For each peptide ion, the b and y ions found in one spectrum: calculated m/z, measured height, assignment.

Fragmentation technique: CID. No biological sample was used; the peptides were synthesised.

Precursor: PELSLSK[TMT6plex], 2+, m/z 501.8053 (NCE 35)
(905.551 20) y6
(776.508 460) y5
(663.424 570) y4
(627.335 110) b6
(576.392 300) y3
(540.303 210) b5
(463.308 1000) y2
(453.279 70) y6++
(427.219 230) b4
(388.758 50) y5++
(376.276 480) y1
(340.187 340) b3
(227.103 380) b2

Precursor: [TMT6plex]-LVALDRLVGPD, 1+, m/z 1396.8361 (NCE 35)
(1263.799 480) b10
(1166.746 270) b9
(1109.724 320) b8
(1054.589 70) y10
(1010.656 180) b7
(955.521 80) y9
(897.572 420) b6
(884.484 50) y8
(771.400 50) y7
(741.471 640) b5
(656.373 1000) y6
(626.444 220) b4
(513.360 200) b3
(442.323 110) b2

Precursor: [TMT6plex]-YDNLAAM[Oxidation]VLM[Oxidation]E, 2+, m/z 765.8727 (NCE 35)
(1236.650 1000) b9
(1138.512 34) y10
(1123.566 982) b8
(1024.497 689) b7
(1023.485 52) y9
(909.442 52) y8
(877.462 604) b6
(806.425 638) b5
(796.358 190) y7
(735.387 517) b4
(725.321 552) y6
(654.284 396) y5
(622.303 86) b3
(508.260 103) b2
(507.248 362) y4
(408.180 431) y3
(393.234 34) b1
(295.096 465) y2

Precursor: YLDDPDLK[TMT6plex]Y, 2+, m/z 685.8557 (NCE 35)
(1094.557 230) y7
(979.530 120) y6
(864.503 700) y5
(832.372 90) b7
(767.450 50) y4
(719.288 40) b6
(652.423 70) y3
(604.261 110) b5
(595.319 1000) b8++
(547.782 40) y7++
(539.339 240) y2
(507.209 350) b4
(490.269 50) y6++
(432.755 120) y5++
(392.182 90) b3
(277.155 130) b2

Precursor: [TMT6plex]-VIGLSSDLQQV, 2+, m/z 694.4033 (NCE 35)
(1142.662 1000) b9
(1059.568 172) y10
(1014.603 965) b8
(946.484 172) y9
(901.519 310) b7
(889.463 34) y8
(786.492 138) b6
(776.378 276) y7
(699.460 69) b5
(689.346 69) y6
(612.428 793) b4
(602.314 103) y5
(499.344 69) b3
(487.287 103) y4
(442.323 483) b2
(374.203 207) y3
(329.239 207) b1
(246.145 241) y2

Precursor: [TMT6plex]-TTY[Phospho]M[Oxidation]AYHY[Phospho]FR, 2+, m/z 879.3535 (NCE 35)
(1583.588 260) b9
(1436.520 150) b8
(1427.489 110) y9
(1326.441 120) y8
(1193.490 310) b7
(1083.412 220) y7
(1056.431 660) b6
(936.376 390) y6
(893.368 150) b5
(865.339 360) y5
(792.298 120) b9++
(718.763 80) b8++
(714.248 80) y9++
(702.276 1000) y4
(675.295 120) b3
(663.724 20) y8++
(597.249 70) b7++
(565.217 730) y3
(542.210 60) y7++
(468.692 20) y6++
(433.173 80) y5++
(432.266 120) b2
(331.218 230) b1
(322.187 250) y2

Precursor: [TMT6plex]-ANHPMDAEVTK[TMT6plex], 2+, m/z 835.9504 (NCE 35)
(1370.694 50) y10
(1295.625 30) b10
(1256.651 80) y9
(1194.578 80) b9
(1119.592 1000) y8
(1095.509 150) b8
(1022.539 70) y7
(966.466 60) b7
(895.429 780) b6
(891.498 110) y6
(780.402 60) b5
(776.472 870) y5
(705.434 80) y4
(685.850 50) y10++
(649.362 20) b4
(628.829 20) y9++
(576.392 200) y3
(560.299 10) y8++
(552.309 480) b3
(548.258 20) b8++
(477.323 180) y2
(415.250 250) b2
(376.276 110) y1
(301.207 70) b1

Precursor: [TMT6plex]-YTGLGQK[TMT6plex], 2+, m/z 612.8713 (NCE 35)
(849.467 330) b6
(832.509 1000) y6
(731.461 640) y5
(721.408 200) b5
(674.440 230) y4
(664.387 380) b4
(561.356 680) y3
(551.303 350) b3
(504.334 170) y2
(494.281 300) b2
(416.758 200) y6++
(393.234 520) b1
(376.276 460) y1
(366.234 60) y5++